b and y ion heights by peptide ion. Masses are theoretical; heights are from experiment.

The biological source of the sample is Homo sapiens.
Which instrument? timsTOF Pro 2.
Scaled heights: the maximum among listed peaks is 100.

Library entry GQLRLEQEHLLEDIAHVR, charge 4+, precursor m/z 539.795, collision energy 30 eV
> 206.127 74 = y3++
> 274.187 21 = y2
> 298.187 20 = y5++
> 411.246 37 = y3
> 476.764 29 = y8++
> 482.283 18 = y4
> 533.306 40 = y9++
> 546.283 30 = b9++
> 568.357 14 = b5
> 595.367 26 = y5
> 602.825 39 = b10++
> 659.367 29 = b11++
> 697.399 20 = b6
> 710.394 24 = y6
> 723.889 11 = b12++
> 781.402 100 = b13++
> 825.458 17 = b7
> 839.437 20 = y7
> 929.500 11 = y15++
> 952.521 18 = y8
> 954.500 23 = b8
> 1065.605 11 = y9
> 1091.559 14 = b9

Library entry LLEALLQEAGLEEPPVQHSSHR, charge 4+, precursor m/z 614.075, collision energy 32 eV
> 356.218 63 = b3
> 474.244 47 = y8++
> 486.242 40 = y4
> 522.770 40 = y9++
> 587.292 50 = y10++
> 623.301 30 = y5
> 653.423 55 = b6
> 736.866 69 = y13++
> 751.359 52 = y6
> 772.384 100 = y14++
> 781.482 27 = b7
> 850.428 31 = y7
> 900.935 41 = y16++
> 910.524 40 = b8
> 947.481 33 = y8
> 1038.583 31 = b10
> 1044.533 27 = y9
> 1173.576 27 = y10

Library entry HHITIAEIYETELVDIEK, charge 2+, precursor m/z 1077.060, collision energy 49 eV
> 275.125 100 = b2
> 389.239 59 = y3
> 504.266 40 = y4
> 602.341 38 = b5
> 673.378 34 = b6
> 716.419 15 = y6
> 802.421 29 = b7
> 915.505 27 = b8
> 946.509 10 = y8
> 1075.552 5 = y9
> 1078.568 5 = b9
> 1238.615 24 = y10

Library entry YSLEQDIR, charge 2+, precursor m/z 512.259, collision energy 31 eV
> 251.103 43 = b2
> 288.203 47 = y2
> 403.230 32 = y3
> 493.229 40 = b4
> 531.289 23 = y4
> 660.331 100 = y5
> 773.415 25 = y6
> 860.447 43 = y7

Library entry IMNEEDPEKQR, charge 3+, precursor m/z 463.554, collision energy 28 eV
> 329.188 39 = y5++
> 359.175 29 = b3
> 386.701 31 = y6++
> 431.272 65 = y3
> 451.222 65 = y7++
> 515.744 21 = y8++
> 560.315 31 = y4
> 572.765 40 = y9++
> 638.285 42 = y10++
> 657.368 100 = y5
> 772.395 21 = y6
> 901.437 14 = y7
> 1030.480 31 = y8
> 1144.523 27 = y9

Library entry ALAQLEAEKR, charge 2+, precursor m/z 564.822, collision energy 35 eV
> 256.166 41 = b3
> 303.214 22 = y2
> 384.224 94 = b4
> 432.257 38 = y3
> 497.308 77 = b5
> 503.294 62 = y4
> 632.336 60 = y5
> 745.420 92 = y6
> 873.479 68 = y7
> 944.516 100 = y8
> 1057.600 33 = y9

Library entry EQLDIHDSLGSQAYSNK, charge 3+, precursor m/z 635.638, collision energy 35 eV
> 348.188 64 = y3
> 426.198 53 = b7++
> 511.251 71 = y4
> 526.256 34 = b9++
> 582.288 100 = y5
> 653.805 52 = y12++
> 710.347 37 = y6
> 767.860 50 = y14++
> 797.379 59 = y7
> 824.402 63 = y15++
> 851.389 89 = b7
> 854.400 83 = y8
> 1054.516 18 = y10
> 1108.527 64 = b10
> 1169.543 33 = y11
> 1306.602 17 = y12